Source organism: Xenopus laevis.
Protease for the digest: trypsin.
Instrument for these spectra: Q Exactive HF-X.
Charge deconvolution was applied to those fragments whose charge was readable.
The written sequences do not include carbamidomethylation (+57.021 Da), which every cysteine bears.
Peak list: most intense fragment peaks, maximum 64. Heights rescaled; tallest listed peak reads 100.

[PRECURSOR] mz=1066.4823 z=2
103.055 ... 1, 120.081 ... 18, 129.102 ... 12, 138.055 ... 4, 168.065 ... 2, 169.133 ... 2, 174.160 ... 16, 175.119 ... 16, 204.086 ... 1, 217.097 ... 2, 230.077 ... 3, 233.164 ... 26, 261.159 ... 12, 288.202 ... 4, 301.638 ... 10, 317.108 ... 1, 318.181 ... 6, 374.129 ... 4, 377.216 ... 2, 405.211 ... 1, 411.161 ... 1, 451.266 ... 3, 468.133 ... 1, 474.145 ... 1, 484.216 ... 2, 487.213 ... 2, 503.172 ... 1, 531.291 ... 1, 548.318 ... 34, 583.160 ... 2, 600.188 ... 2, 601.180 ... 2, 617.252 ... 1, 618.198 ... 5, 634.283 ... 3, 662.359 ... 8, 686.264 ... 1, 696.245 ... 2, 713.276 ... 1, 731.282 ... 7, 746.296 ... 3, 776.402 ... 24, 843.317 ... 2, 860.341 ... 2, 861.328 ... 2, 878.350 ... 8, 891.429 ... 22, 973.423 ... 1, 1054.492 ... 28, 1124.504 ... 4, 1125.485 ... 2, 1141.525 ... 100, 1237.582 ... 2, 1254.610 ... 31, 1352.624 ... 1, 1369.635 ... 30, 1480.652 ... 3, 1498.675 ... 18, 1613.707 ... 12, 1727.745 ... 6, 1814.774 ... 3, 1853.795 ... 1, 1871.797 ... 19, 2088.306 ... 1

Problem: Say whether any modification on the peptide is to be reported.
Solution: No, there is none to report.

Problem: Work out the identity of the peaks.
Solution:
120.081: immonium F
175.119: y1
230.077: int(ND)
233.164: a2
261.159: b2
288.202: y2
317.108: int(SND)
318.181: b3
374.129: int(GSND)
377.216: a4
405.211: b4
451.266: y3
474.145: int(NDED)
531.291: y4-NH3
548.318: y4
617.252: b6-NH3
634.283: b6
662.359: y5
746.296: b7-NH3
776.402: y6
860.341: b8-H2O
861.328: b8-NH3
878.350: b8
891.429: y7
973.423: b9-H2O
1054.492: y8
1124.504: y9-NH3
1141.525: y9
1237.582: y10-NH3
1254.610: y10
1369.635: y11
1498.675: y12
1613.707: y13
1727.745: y14
1814.774: y15
1853.795: y16-H2O
1871.797: y16

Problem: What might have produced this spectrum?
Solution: FLGSNDEDISYDNNPYIR
ID confidence: very strong, 99%

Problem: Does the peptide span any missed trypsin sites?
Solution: No missed sites.

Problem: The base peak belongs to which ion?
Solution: The signal at m/z 1141.525 is annotated y9: the last 9 residues (SYDNNPYIR), charge 1+.